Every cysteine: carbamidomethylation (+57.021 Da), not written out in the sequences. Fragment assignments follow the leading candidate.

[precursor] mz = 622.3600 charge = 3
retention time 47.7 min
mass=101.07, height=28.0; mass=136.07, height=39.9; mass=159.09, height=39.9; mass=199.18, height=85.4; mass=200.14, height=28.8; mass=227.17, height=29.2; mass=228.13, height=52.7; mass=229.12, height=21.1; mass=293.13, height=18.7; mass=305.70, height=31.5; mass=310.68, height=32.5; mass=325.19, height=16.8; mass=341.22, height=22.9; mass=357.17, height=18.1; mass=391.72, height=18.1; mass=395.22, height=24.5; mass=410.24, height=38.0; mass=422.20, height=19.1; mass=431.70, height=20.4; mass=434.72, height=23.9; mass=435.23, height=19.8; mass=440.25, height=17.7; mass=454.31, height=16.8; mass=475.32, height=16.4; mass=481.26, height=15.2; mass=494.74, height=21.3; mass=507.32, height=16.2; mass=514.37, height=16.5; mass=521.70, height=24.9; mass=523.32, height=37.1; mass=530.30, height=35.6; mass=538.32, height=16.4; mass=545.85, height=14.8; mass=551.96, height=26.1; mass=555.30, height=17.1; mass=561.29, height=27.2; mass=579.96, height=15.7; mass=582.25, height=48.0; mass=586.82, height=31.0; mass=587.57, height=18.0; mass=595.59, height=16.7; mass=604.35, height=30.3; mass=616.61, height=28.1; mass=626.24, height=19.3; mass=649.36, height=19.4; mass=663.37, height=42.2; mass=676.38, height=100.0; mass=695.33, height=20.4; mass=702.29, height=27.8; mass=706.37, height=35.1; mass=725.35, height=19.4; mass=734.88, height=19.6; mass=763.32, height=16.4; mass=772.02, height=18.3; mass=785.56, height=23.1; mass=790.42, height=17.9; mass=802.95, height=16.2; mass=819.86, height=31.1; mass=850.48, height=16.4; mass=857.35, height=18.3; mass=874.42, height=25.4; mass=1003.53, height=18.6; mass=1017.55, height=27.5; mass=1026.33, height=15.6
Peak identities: y5+ at 676.38 | y6+ at 790.42 | y8+ at 1017.55 | b2+ at 227.17 | b3+ at 341.22 | b4+ at 454.31 | b5-H2O+ at 523.32 | a2+ at 199.18 | internal PLN at 325.19 | immonium W at 159.09
Possible peptides:
1) ILNISPPLNLNPVWFK [0.75]
2) none of these [0.25]
Measured neutral mass: 1864.058 Da

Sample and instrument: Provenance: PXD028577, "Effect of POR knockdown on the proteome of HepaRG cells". Derived from Homo sapiens. Proteomic effects of CRISPR/Cas9-mediated POR knockdown in the human hepatic cell line HepaRG were studied. Two independent POR knockdown lines were compared with a vector control line using label-free LC-MS/MS, with three biological replicates each. The sample: strain: HepaRG; material: differentiated HepaRG cells. The protease here was trypsin. Tandem mass spectra were obtained on 6550 iFunnel Q-TOF LC/MS.